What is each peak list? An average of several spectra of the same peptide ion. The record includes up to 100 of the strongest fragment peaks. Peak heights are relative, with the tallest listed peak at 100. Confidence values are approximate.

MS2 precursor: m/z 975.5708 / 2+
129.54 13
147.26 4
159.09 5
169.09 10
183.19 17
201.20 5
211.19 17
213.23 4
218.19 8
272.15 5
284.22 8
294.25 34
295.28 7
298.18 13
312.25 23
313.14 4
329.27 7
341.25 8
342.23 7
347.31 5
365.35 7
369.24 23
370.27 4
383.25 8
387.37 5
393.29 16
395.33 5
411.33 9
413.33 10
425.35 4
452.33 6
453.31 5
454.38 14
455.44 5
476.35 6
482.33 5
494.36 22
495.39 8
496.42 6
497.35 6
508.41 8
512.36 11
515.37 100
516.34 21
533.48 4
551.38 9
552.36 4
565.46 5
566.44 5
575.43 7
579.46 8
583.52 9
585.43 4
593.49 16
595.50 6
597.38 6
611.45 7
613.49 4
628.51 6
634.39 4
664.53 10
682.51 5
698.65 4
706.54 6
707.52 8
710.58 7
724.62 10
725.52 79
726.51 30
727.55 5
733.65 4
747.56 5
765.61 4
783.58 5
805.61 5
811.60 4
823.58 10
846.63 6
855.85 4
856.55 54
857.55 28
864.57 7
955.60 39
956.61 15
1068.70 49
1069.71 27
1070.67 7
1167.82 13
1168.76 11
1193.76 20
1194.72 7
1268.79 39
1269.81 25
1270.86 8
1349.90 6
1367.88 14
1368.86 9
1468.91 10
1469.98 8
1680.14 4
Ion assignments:
m/z 515.37: y5
m/z 725.52: y7
m/z 856.55: y8
m/z 1068.70: y10
m/z 1268.79: y12
m/z 955.60: y9
m/z 726.51: y7 13C
m/z 857.55: y8 13C
m/z 1069.71: y10 13C
m/z 1269.81: y12 13C
m/z 369.24: b4
m/z 516.34: y5 13C
m/z 956.61: y9 13C
m/z 454.38: a5
m/z 1367.88: y13
m/z 1167.82: y11
m/z 1168.76: y11 13C
m/z 664.53: b7-H2O
m/z 1468.91: y14
m/z 583.52: b6
m/z 1368.86: y13 13C
m/z 1469.98: y14 13C
m/z 707.52: y7-H2O
m/z 218.19: y2
m/z 341.25: a4
m/z 864.57: b9-H2O
m/z 611.45: y6-NH3
m/z 329.27: y3-H2O
m/z 497.35: y5-H2O
m/z 1349.90: y13-H2O
m/z 628.51: y6
m/z 565.46: b6-H2O
m/z 482.33: b5
m/z 347.31: y3
m/z 201.20: y2-NH3
m/z 272.15: b3
m/z 783.58: b8
m/z 682.51: b7
m/z 159.09: b2
m/z 147.26: y1
m/z 370.27: b4 13C
m/z 765.61: b8-H2O
Rank 1: SALPLTVTVLVMPLPAEAK 0.99
PTMs: none
Formula: C90H156N20O25S
Intensity explained: 60%
Bonds covered: 16 of 18

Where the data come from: The specimen is from Zea mays. Precursors were fragmented using HCD. Fragments were measured at unit resolution, so match them within 0.5 m/z.